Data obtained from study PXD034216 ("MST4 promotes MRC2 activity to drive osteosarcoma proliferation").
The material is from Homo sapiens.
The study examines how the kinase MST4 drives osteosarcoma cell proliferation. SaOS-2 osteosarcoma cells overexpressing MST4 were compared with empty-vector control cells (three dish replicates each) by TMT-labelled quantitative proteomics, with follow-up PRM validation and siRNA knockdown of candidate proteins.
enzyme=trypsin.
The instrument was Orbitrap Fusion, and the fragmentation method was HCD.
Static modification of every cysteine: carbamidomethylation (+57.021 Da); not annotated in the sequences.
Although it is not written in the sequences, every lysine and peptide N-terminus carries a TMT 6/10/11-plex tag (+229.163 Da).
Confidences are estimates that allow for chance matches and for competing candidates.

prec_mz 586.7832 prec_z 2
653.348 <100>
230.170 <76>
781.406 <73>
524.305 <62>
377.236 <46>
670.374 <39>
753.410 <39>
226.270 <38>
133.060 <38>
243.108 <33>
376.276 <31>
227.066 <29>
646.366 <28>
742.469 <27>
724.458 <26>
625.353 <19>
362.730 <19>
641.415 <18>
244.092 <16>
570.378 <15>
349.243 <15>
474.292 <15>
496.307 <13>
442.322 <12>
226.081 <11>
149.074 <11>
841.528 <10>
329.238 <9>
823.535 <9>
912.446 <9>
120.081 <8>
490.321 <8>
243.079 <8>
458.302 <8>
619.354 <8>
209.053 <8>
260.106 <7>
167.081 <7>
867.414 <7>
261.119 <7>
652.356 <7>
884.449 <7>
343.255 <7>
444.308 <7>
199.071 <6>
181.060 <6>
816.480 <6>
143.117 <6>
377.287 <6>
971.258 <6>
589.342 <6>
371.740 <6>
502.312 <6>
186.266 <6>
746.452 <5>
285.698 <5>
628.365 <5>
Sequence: FFEQMQN [99%]
Modifications: only the fixed ones; Elemental formula: C50[13C]4H78N11[15N]O15S; Matched intensity: 53%; Bonds covered: 6 of 6; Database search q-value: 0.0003; Source protein: Amyloid-beta precursor protein (APP, P05067); Protein positions: 764-770; Precursor neutral mass: 1171.552 Da; Order taken from the database: none
Assignments:
653.348 <100> (b3)
230.170 <76> (intact tag)
781.406 <73> (b4)
524.305 <62> (b2)
377.236 <46> (b1)
670.374 <39> (unknown)
753.410 <39> (a4)
226.270 <38> (unknown)
133.060 <38> (y1)
243.108 <33> (y2-H2O)
376.276 <31> (unknown)
227.066 <29> (unknown)
646.366 <28> (unknown)
742.469 <27> (unknown)
724.458 <26> (unknown)
625.353 <19> (a3)
362.730 <19> (unknown)
641.415 <18> (unknown)
244.092 <16> (y2-NH3)
570.378 <15> (unknown)
349.243 <15> (a1)
474.292 <15> (unknown)
496.307 <13> (a2)
442.322 <12> (unknown)
226.081 <11> (unknown)
149.074 <11> (unknown)
841.528 <10> (unknown)
329.238 <9> (unknown)
823.535 <9> (unknown)
912.446 <9> (b5)
120.081 <8> (immonium F)
490.321 <8> (unknown)
243.079 <8> (unknown)
458.302 <8> (unknown)
619.354 <8> (unknown)
209.053 <8> (unknown)
260.106 <7> (unknown)
167.081 <7> (unknown)
867.414 <7> (unknown)
261.119 <7> (y2)
652.356 <7> (unknown)
884.449 <7> (a5)
343.255 <7> (unknown)
444.308 <7> (unknown)
199.071 <6> (unknown)
181.060 <6> (unknown)
816.480 <6> (unknown)
143.117 <6> (unknown)
377.287 <6> (unknown)
971.258 <6> (unknown)
589.342 <6> (unknown)
371.740 <6> (unknown)
502.312 <6> (unknown)
186.266 <6> (unknown)
746.452 <5> (unknown)
285.698 <5> (unknown)
628.365 <5> (unknown)